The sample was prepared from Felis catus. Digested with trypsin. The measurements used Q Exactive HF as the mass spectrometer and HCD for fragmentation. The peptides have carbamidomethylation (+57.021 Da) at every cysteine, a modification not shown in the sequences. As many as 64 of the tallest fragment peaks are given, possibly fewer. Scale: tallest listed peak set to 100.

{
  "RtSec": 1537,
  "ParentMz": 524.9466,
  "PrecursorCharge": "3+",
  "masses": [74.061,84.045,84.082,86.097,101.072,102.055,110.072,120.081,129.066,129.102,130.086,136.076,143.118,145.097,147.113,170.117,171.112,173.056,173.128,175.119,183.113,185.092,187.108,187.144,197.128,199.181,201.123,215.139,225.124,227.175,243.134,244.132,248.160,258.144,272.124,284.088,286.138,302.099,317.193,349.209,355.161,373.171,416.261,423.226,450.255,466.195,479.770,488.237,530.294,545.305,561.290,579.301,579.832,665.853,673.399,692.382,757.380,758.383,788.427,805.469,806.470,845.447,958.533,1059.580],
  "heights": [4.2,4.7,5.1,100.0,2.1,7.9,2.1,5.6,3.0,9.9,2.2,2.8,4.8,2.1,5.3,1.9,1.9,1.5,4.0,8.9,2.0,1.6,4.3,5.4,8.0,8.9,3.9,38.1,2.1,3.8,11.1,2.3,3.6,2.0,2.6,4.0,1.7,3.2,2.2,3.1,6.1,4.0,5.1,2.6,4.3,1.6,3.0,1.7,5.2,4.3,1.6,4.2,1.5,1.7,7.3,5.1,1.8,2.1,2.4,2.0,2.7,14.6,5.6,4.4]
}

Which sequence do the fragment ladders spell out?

The 3+ precursor at m/z 524.9466 corresponds to a neutral mass of 1571.818 Da.

The y-ion series, read from the C-terminus, with a start of 19.018 (water plus a proton):
y1 175.119: +156.101 = R
y3 317.193: +142.074 = a mass that would fit A + A
y4 416.261: +99.068 = V
y5 545.305: +129.044 = E
y6 673.399: +128.094 = K
y7 788.427: +115.028 = D
y8 845.447: +57.020 = G
y9 958.533: +113.086 = L/I
y10 1059.580: +101.047 = T
Subtract the last y ion from the whole peptide (MH+): 513.25 = a stretch that the mass alone does not identify

Partial sequence: [gap 513.25]TLGDKEV[gap 142.074]R. Mass does not tell L from I, so L stands for either.

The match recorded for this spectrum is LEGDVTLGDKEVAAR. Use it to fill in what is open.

LEGDV weighs 513.243, for the gap of 513.25.
AA weighs 142.074, for the gap of 142.074.
Its calculated mass is 1571.816 Da, and the precursor gives 1571.818.

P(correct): 99%
Peaks accounted for: 74.061 (T immonium), 84.045 (E-H2O immonium), 84.082 (K-NH3 immonium), 86.097 (L/I immonium), 102.055 (E immonium), 143.118 (int LG-CO), 171.112 (int LG), 173.056 (int GD), 173.128 (int VT-CO), 175.119 (y1), 183.113 (int VT-H2O), 201.123 (int VT), 215.139 (a2), 225.124 (b2-H2O), 243.134 (b2), 244.132 (int DK), 258.144 (int KE), 272.124 (int GDV), 284.088 (int EGD-H2O), 286.138 (int LGD), 302.099 (int EGD), 317.193 (y3), 355.161 (int DKE-H2O), 373.171 (int DKE), 416.261 (y4), 423.226 (y8++), 479.770 (y9++), 530.294 (y10++), 545.305 (y5), 579.832 (y11++), 665.853 (y13++), 673.399 (y6), 788.427 (y7), 845.447 (y8), 958.533 (y9), 1059.580 (y10)